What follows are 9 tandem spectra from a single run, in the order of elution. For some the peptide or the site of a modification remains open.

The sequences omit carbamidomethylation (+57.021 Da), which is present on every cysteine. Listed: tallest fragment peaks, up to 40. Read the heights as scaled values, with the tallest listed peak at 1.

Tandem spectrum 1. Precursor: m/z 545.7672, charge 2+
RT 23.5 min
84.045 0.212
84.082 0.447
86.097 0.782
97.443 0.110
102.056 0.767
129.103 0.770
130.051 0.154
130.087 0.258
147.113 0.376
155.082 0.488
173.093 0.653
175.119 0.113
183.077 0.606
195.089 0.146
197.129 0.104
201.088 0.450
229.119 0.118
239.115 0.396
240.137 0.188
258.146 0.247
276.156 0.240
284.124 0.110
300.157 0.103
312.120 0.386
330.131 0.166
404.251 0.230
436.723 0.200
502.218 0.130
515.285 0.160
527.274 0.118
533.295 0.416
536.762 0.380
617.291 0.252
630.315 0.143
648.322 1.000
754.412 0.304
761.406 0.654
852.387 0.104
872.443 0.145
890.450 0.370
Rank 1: EAELDEKEK [0.99]
Source protein: Isoform 7 of Ankyrin-2 (Ank2, Q8C8R3-7)
Position in protein: 13-21
Peak annotations:
- imm E-18, 84.045
- imm K-17, 84.082
- imm L/I, 86.097
- a1, 102.056
- y1-18, 129.103
- y1-17, 130.087
- y1, 147.113
- a2, 173.093
- b2-18, 183.077
- b2, 201.088
- internal LD, 229.119
- y2-18, 258.146
- y2, 276.156
- b3-18, 312.120
- b3, 330.131
- y3, 404.251
- y7-18^2, 436.723
- internal DEKE, 502.218
- y4-18, 515.285
- y4, 533.295
- prec-18^2, 536.762
- y5-18, 630.315
- y5, 648.322
- y6, 761.406
- y7-18, 872.443
- y7, 890.450

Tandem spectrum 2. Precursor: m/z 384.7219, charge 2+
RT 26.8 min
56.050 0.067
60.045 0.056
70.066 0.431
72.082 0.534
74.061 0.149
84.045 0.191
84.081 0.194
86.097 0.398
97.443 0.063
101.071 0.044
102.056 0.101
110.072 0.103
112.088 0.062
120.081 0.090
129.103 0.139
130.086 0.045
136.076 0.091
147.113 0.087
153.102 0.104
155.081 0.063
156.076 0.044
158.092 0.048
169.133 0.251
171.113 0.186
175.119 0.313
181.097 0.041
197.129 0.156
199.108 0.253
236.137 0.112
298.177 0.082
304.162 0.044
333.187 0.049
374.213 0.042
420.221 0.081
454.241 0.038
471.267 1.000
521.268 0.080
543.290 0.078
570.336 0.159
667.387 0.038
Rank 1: TPVPAQR [0.99]
Source protein: RAF proto-oncogene serine/threonine-protein kinase (Raf1, Q99N57)
Position in protein: 310-316
Peak annotations:
- imm P, 70.066
- imm V, 72.082
- a1, 74.061
- imm Q-17, 84.045
- imm Q, 101.071
- imm R-17, 112.088
- y1-17, 158.092
- internal PV-28, 169.133
- a2, 171.113
- y1, 175.119
- b2-18, 181.097
- internal PV, 197.129
- b2, 199.108
- y4^2, 236.137
- b3, 298.177
- y3, 374.213
- y4-17, 454.241
- y4, 471.267
- y5, 570.336
- y6, 667.387

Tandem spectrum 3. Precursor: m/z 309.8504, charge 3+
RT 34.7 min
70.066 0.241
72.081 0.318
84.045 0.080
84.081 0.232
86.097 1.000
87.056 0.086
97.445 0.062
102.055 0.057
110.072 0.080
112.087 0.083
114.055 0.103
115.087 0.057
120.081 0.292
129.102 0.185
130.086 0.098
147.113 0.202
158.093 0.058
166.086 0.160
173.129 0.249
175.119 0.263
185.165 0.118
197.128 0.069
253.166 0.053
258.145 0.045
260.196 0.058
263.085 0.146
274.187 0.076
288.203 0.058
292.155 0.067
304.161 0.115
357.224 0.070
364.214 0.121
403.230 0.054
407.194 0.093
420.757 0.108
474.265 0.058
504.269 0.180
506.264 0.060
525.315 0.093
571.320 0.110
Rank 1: SLRPAVER [0.99]
Source protein: Microtubule-actin cross-linking factor 1, isoforms 1/2/3/4 (Macf1, Q9QXZ0)
Position in protein: 418-425
Peak annotations:
- imm P, 70.066
- imm V, 72.081
- imm E-18, 84.045
- imm L/I, 86.097
- imm E, 102.055
- imm R-17, 112.087
- y1-17, 158.093
- a2, 173.129
- y1, 175.119
- y2, 304.161
- b3, 357.224
- y6^2, 364.214
- y3, 403.230
- y7^2, 420.757
- y4, 474.265
- b5, 525.315
- y5, 571.320

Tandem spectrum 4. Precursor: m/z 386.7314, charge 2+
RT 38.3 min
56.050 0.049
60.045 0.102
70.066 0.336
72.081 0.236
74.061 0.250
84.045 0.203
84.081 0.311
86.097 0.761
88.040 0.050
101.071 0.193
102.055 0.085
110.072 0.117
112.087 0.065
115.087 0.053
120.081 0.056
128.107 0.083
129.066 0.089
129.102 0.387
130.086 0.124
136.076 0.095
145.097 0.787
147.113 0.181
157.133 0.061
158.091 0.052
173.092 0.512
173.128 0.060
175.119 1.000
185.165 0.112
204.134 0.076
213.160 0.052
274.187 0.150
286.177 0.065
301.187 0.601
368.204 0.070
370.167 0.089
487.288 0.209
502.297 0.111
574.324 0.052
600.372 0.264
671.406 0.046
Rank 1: TALVSPGK [0.99]
Source protein: G protein-regulated inducer of neurite outgrowth 1 (Gprin1, Q3UNH4)
Position in protein: 515-522
Peak annotations:
- imm S, 60.045
- imm P, 70.066
- imm V, 72.081
- a1, 74.061
- imm K-17, 84.081
- imm L/I, 86.097
- y1-18, 129.102
- y1-17, 130.086
- a2, 145.097
- y1, 147.113
- b2, 173.092
- internal LV-28, 185.165
- y2, 204.134
- internal LV, 213.160
- b3, 286.177
- y3, 301.187
- y5, 487.288
- y6, 600.372
- y7, 671.406

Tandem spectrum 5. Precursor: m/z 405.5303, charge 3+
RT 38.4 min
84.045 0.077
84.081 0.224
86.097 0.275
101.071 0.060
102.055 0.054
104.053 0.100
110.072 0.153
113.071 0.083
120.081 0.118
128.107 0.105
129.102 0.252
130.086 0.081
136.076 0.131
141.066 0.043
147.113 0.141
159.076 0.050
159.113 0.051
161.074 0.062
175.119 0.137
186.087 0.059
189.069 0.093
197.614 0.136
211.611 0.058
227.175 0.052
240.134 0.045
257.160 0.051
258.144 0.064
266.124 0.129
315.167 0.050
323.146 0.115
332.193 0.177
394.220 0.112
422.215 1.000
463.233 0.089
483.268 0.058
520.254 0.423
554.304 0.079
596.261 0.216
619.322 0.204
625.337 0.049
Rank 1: SATKYGSGGGSSR [0.90]
Source protein: Keratin, type II cytoskeletal 1b (Krt77, Q6IFZ6)
Position in protein: 543-555
Peak annotations:
- imm K-17, 84.081
- imm Y, 136.076
- b2-18, 141.066
- b2, 159.076
- y1, 175.119
- y5, 463.233
- y6, 520.254

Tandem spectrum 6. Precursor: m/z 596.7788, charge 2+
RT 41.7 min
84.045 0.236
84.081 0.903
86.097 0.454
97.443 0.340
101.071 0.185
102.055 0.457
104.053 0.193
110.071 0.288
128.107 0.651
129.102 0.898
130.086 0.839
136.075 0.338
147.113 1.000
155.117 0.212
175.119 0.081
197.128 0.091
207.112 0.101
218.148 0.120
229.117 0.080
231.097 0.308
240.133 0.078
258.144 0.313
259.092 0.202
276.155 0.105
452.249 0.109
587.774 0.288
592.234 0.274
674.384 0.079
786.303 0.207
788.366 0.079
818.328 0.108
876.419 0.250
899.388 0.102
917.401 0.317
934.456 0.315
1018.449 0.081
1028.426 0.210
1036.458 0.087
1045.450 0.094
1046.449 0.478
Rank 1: EEMERELEK [0.95]
Source protein: Myosin phosphatase Rho-interacting protein (Mprip, P97434)
Position in protein: 780-788
Peak annotations:
- imm E-18, 84.045
- imm K-17, 84.081
- imm L/I, 86.097
- a1, 102.055
- imm M, 104.053
- y1-18, 129.102
- y1-17, 130.086
- y1, 147.113
- a2, 231.097
- y2-18, 258.144
- b2, 259.092
- y2, 276.155
- prec-18^2, 587.774
- y5, 674.384
- b6-18, 786.303
- b7-18, 899.388
- b7, 917.401
- y7, 934.456
- a8, 1018.449
- b8-18, 1028.426
- b8, 1046.449

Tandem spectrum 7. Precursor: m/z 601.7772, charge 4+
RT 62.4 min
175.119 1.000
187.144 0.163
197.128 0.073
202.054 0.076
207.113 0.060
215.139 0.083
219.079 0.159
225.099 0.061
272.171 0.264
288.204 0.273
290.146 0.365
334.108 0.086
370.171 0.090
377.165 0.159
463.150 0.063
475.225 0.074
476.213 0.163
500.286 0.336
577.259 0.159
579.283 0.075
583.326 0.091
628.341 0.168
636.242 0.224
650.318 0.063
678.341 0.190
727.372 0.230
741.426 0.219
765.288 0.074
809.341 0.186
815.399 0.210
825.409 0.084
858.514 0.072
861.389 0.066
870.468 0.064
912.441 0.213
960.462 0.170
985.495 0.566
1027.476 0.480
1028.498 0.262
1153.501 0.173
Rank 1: KYSNSDNVETIPNSGHMEEPR [0.60]
Peak annotations:
- y1, 175.119
- y2, 272.171
- b4-18, 475.225
- b4-17, 476.213
- y10^2, 577.259
- b7, 809.341
- y10, 1153.501

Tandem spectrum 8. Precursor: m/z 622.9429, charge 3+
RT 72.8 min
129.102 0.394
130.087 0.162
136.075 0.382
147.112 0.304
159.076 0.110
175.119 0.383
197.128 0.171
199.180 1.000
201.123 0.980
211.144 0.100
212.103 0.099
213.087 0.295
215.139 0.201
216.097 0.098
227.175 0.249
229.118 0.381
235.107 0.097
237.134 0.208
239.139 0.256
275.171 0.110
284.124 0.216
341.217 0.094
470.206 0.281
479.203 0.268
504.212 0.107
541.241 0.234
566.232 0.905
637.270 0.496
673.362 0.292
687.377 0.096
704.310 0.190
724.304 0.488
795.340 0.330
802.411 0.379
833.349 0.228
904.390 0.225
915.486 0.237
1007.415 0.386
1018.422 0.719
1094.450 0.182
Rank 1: DLTGGDLTSPDASASSCGR [0.99]
Source protein: Neurabin-1 (Ppp1r9a, H3BJD6)
Position in protein: 364-382
Peak annotations:
- y1, 175.119
- a2, 201.123
- internal TGG, 216.097
- b2, 229.118
- internal PDA, 284.124
- y4, 479.203
- y10^2, 504.212
- y5, 566.232
- y6, 637.270
- y7, 724.304
- y8, 795.340
- y10, 1007.415
- y11, 1094.450

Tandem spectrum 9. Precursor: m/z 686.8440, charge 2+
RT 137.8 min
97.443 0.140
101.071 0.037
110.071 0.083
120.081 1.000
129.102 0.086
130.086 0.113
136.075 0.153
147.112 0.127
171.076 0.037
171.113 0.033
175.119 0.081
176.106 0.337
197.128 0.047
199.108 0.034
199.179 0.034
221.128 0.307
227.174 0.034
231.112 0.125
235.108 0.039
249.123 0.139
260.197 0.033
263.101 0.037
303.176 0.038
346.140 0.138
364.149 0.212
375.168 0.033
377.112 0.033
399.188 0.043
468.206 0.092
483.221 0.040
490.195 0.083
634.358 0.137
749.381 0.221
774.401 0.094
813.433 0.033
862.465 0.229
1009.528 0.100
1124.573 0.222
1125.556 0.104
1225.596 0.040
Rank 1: FTDFIDTCLIK [0.99]
Source protein: Misshapen-like kinase 1 (Mink1, Q9JM52)
Position in protein: 262-272
Peak annotations:
- imm F, 120.081
- y1-18, 129.102
- y1-17, 130.086
- y1, 147.112
- internal LI-28, 199.179
- a2, 221.128
- internal LI, 227.174
- b2-18, 231.112
- internal DF-28, 235.108
- b2, 249.123
- y2, 260.197
- internal DF, 263.101
- b3-18, 346.140
- b3, 364.149
- internal TCL, 375.168
- internal DTC, 377.112
- internal IDTC, 490.195
- y5, 634.358
- y6, 749.381
- y7, 862.465
- y8, 1009.528
- y9, 1124.573
- y10, 1225.596

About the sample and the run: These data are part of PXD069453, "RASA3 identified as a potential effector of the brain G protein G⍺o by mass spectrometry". Derived from Mus musculus. Sample details: material: whole brain lysate immunoprecipitate; treatment: anti-Gαo IP, GTPγS; dose: 100 µM nucleotide; extract: gel plug in-gel tryptic digest. The peptides result from digestion with trypsin. The instrument in this experiment was Q Exactive Plus; ions were fragmented by HCD.